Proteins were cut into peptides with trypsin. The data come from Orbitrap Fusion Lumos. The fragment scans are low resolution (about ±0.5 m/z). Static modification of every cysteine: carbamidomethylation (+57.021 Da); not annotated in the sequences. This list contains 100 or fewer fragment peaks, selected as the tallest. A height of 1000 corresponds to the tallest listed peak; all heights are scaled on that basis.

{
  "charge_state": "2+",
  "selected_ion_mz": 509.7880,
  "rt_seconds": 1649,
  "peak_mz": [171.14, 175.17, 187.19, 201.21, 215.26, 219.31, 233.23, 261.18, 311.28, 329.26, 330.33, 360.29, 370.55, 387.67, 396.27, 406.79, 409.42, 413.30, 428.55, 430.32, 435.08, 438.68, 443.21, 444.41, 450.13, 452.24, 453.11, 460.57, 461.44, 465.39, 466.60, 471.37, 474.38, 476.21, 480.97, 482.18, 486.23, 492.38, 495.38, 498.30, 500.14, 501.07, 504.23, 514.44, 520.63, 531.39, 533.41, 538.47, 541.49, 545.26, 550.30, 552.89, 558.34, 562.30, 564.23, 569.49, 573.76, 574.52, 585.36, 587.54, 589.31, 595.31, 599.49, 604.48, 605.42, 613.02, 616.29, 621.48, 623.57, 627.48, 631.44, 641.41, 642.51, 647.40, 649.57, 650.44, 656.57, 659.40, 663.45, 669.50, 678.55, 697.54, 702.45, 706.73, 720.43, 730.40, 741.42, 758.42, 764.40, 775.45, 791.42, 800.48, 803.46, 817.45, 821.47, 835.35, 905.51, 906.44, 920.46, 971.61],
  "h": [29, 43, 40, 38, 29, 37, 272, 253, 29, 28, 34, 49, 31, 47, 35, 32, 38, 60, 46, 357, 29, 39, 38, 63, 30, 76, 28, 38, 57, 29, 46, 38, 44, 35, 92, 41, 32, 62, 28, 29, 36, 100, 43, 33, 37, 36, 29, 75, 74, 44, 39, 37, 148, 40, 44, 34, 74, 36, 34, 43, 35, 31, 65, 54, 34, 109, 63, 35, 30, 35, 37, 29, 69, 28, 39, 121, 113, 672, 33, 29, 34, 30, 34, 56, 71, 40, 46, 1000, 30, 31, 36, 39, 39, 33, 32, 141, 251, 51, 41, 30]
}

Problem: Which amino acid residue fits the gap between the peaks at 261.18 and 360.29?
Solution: The spacing of 99.11 matches valine (V), whose residue mass is 99.07.

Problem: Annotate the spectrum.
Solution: {"y1": 175.17, "a2": 233.23, "b2": 261.18, "b3": 360.29, "y4": 430.32, "p-H2O++": 501.07, "y5": 558.34, "b5": 589.31, "y6-H2O": 641.41, "y6": 659.40, "y7-NH3": 741.42, "y7": 758.42, "y8": 905.51, "y8 isotope": 906.44}

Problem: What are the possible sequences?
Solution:
1. LFVTQPGTR | very high